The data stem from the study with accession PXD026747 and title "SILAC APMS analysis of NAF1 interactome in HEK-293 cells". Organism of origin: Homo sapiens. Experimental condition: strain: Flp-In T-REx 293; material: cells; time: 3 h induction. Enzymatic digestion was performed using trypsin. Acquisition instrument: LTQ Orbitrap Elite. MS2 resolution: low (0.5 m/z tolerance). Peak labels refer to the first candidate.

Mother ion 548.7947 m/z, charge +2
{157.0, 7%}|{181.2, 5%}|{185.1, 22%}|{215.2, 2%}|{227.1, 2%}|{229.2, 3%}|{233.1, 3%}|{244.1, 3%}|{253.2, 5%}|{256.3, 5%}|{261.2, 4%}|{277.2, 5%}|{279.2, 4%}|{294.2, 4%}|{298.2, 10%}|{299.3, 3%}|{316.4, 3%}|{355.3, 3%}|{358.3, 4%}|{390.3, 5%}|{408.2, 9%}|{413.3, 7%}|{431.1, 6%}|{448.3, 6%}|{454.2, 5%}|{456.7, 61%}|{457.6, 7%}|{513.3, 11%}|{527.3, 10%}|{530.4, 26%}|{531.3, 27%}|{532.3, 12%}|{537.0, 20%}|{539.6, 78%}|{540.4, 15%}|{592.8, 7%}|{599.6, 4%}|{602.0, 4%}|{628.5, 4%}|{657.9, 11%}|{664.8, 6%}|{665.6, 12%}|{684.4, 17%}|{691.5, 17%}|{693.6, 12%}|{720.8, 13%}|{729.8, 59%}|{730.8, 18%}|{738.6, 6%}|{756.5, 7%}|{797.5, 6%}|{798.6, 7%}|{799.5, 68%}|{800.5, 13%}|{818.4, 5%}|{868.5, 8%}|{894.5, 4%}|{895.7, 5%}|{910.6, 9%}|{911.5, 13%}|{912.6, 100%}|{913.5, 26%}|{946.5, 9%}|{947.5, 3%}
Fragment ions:
* 279.2 = y2
* 408.2 = y3
* 684.4 = y5
* 799.5 = y6
* 912.6 = y7
* 456.7 = y7++
* 513.3 = y8++
* 185.1 = b2
* 298.2 = b3
* 413.3 = b4
* 818.4 = b7
* 946.5 = b8
* 261.2 = y2-H2O
* 390.3 = y3-H2O
* 894.5 = y7-H2O
* 539.6 = prec-H2O++
* 913.5 = y7 13C
* 947.5 = b8 13C
Proposed sequence: AIIDEFEQK[Label:2H(4)]
P(correct): 99%
Modifications: a SILAC label on K9
Formula: C49H73[2H]4N11O17
Theoretical neutral mass: 1095.5750 Da
Precursor error: -0.1 ppm
Share of listed intensity explained: 51%
Backbone bonds with an ion: 7 of 8
Protein: Condensin complex subunit 1 (NCAPD2, Q15021)
Location: 1280-1288
Protein's organism: Homo sapiens